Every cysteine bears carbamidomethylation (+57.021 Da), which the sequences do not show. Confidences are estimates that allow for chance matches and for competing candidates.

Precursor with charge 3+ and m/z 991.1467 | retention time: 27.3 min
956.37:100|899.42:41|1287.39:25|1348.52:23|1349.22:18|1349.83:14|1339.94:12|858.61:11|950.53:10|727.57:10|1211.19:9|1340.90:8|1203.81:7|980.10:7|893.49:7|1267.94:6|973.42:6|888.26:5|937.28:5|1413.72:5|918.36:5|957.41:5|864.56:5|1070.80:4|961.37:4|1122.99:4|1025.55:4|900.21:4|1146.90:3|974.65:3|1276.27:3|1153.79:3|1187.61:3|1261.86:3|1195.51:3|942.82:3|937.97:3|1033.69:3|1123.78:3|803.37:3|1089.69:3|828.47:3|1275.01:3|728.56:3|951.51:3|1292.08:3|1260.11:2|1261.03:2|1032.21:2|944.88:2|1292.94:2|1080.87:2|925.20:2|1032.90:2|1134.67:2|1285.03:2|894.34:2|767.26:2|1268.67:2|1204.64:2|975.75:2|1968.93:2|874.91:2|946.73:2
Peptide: none found
Observed mass: 2970.418 Da

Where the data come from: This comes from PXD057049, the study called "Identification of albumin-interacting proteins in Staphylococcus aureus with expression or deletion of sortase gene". Sample: Staphylococcus aureus. Peptides were generated by digestion with trypsin. The peptide ions were fragmented by CID; the mass spectrometer was LTQ Orbitrap Elite. Fragment tolerance: 0.5 m/z.